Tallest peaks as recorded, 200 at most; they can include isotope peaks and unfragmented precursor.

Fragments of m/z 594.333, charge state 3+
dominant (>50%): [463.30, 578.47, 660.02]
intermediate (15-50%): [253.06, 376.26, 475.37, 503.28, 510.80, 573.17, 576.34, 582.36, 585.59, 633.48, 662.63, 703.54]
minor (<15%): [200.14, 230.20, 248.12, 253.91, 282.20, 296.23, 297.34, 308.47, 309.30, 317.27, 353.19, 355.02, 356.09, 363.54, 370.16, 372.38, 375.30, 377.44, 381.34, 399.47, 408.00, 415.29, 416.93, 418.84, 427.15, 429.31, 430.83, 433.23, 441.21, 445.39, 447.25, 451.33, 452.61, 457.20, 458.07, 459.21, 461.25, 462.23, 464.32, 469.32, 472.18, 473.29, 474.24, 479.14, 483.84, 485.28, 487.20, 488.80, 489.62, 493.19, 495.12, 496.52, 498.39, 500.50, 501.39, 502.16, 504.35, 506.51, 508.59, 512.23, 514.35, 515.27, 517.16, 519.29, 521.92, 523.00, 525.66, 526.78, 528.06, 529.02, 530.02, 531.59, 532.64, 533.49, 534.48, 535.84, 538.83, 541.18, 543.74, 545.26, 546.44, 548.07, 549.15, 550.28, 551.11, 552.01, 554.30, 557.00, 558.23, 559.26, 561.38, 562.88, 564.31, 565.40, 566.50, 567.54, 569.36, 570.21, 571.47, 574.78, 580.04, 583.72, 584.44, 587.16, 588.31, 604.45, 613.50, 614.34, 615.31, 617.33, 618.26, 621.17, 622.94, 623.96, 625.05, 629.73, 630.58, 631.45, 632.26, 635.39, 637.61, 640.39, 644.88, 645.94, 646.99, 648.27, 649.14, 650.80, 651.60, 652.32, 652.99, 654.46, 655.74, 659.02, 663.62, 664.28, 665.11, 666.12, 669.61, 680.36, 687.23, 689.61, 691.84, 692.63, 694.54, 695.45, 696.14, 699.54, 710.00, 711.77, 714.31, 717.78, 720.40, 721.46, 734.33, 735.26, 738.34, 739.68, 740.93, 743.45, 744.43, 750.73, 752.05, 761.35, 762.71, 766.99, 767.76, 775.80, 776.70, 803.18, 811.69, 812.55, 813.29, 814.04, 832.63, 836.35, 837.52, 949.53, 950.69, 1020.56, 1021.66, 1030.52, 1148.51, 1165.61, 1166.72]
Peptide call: [TMT6plex]-AQYEDIAQK[Acetyl]SK[TMT6plex], probability 0.98
Modifications: a TMT 6/10/11-plex tag on the N-terminus, acetylation on K9 and a TMT 6/10/11-plex tag on K11 | Formula: C73[13C]8H131N17[15N]2O25 | Intensity explained: 33% | Bonds covered: 8 of 10 | Source protein: Keratin, type II cytoskeletal 1 (KRT1, P04264) | Location: 356-366 | Protein's organism: Homo sapiens | Order not fixed by the main ion series: A1-Q2, Y3-E4
Peak identities: 660.02 b9 2+, 463.30 y2, 703.54 b10 2+, 376.26 y1, 510.80 b7 2+, 475.37 b6 2+, 633.48 y3, 381.34 y4 2+, 416.93 y5 2+, 949.53 b6, 1020.56 b7, 836.35 b5, 464.32 y2 M+1, 1021.66 b7 M+1, 377.44 y1 M+1, 832.63 y5, 950.69 b6 M+1, 721.46 b4, 429.31 b2, 837.52 b5 M+1

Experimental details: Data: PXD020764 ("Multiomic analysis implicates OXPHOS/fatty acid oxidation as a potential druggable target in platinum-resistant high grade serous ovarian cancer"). Organism of origin: Homo sapiens. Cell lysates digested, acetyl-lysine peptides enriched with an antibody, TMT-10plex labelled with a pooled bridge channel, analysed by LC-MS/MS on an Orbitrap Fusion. Protease: trypsin. The peptide ions were fragmented by CID; the mass spectrometer was Orbitrap Fusion. Fragment tolerance: 0.5 m/z.